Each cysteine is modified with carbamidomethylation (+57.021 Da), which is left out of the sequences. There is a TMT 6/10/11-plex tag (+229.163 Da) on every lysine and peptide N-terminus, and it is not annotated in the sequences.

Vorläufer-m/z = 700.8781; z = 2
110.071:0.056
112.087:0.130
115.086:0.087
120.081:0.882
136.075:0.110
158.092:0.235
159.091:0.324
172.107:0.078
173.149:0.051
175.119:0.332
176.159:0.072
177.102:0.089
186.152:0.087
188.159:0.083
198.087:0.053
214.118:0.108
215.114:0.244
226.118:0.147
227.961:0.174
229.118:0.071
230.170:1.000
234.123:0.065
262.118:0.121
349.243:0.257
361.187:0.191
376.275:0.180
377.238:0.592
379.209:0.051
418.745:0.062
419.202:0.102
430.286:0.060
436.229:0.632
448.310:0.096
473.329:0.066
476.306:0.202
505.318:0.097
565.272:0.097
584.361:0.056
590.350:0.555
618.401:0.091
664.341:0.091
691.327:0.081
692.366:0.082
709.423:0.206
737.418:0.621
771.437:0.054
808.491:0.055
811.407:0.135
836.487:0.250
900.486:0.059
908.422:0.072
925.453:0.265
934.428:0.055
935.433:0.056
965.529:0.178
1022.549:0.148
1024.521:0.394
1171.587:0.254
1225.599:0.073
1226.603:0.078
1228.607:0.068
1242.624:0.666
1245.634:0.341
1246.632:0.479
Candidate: FVNFVQ(deam)GFGR, very high, 99%
Formula: C64[13C]4H98N15[15N]O16
Theoretical neutral mass: 1399.7451 Da
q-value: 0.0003
From protein: RH08962p (RpS30, Q7JYY0)
Order taken from the database: F8-G9
Peak identities: imm. R-17 112.087; imm. F 120.081; y1-17 158.092; y1 175.119; VN internal 214.118; y2-17 215.114; VQ(deam) internal 229.118; whole tag 230.170; NF-28 internal 234.123; NF internal 262.118; a1 349.243; VNF internal 361.187; b1 377.238; y3 379.209; y4-17 419.202; y4 436.229; a2 448.310; b2 476.306; y5 565.272; b3 590.350; y6 664.341; parent-17(2+) 692.366; a4 709.423; b4 737.418; a5 808.491; y7 811.407; b5 836.487; y8-17 908.422; y8 925.453; b6 965.529; b7 1022.549; y9 1024.521

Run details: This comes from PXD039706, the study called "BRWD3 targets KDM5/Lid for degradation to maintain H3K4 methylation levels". Material from Drosophila melanogaster was analysed. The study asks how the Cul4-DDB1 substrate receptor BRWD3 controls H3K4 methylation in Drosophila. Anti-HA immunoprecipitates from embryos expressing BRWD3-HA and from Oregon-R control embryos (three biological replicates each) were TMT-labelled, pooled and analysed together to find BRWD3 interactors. Sample details: material: embryos; time: 18-24 h after egg laying; extract: anti-HA immunoprecipitation; mixed conditions: BRWD3-HA IP and Oregon-R control IP, 3 replicates each. Proteins were proteolysed with trypsin. Mass spectrometer: Orbitrap Fusion. Fragmentation method: HCD.